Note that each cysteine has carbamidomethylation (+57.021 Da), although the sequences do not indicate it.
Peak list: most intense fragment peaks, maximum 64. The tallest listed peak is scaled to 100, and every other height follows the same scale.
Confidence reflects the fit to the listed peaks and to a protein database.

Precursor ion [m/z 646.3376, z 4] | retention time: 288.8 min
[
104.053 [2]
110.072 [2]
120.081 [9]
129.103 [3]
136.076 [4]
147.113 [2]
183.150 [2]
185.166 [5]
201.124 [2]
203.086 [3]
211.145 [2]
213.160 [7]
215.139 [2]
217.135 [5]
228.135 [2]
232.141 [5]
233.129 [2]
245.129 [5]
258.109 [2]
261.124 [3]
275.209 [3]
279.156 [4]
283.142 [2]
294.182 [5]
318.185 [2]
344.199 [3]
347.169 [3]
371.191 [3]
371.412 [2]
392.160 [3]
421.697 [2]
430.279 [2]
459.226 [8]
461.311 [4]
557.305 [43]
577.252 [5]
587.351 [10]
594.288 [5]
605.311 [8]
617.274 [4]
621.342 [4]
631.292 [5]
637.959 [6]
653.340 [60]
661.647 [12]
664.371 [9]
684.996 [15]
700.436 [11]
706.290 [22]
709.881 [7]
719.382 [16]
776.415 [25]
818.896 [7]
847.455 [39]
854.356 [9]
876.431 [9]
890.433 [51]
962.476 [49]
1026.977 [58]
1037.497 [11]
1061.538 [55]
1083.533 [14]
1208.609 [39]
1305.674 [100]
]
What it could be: {"VLVPYMGGAEFLPFVDAGEESVKK": "99%"}
Mods: none; Precursor error: +2.9 ppm; Intensity explained: 54%; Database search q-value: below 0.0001; Protein match: serine--tRNA ligase (BN1205_000670, B6KHT7); Protein positions: 456-479; Order not shown by the fragments: V1-L2, V3-F11, G18-E20, S21-V22
Explained peaks: M immonium = 104.053; F immonium = 120.081; y1-H2O = 129.103; Y immonium = 136.076; y1 = 147.113; internal LP-CO = 183.150; a2 = 185.166; internal LP = 211.145; b2 = 213.160; internal PF-CO = 217.135; internal PY-CO = 233.129; internal PF = 245.129; internal GAE = 258.109; internal PY = 261.124; y2 = 275.209; internal PFV = 344.199; internal PFVD = 459.226; y4 = 461.311; y12 2+ = 653.340; y13 2+ = 709.881; y7 = 776.415; y8 = 847.455; y9 = 962.476; y10 = 1061.538; y11 = 1208.609; y12 = 1305.674

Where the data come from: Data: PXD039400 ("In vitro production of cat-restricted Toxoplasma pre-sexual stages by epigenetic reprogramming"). Species listed for the study: Homo sapiens and Toxoplasma gondii RH. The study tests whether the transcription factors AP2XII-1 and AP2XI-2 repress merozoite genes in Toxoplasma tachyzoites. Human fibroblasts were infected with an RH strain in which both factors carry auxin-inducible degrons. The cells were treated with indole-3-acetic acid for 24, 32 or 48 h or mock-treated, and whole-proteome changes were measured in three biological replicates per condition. Sample details: strain: RH AP2XII-1 mAID / AP2XI-2 mAID; material: infected human foreskin fibroblast cells; genotype: AP2XII-1 and AP2XI-2 conditional double knockdown (auxin-inducible degron); treatment: indole-3-acetic acid (AP2 depletion); time: 48 h; medium: DMEM with 10% fetal bovine serum. The digestion used trypsin. The mass spectrometer was Q Exactive HF.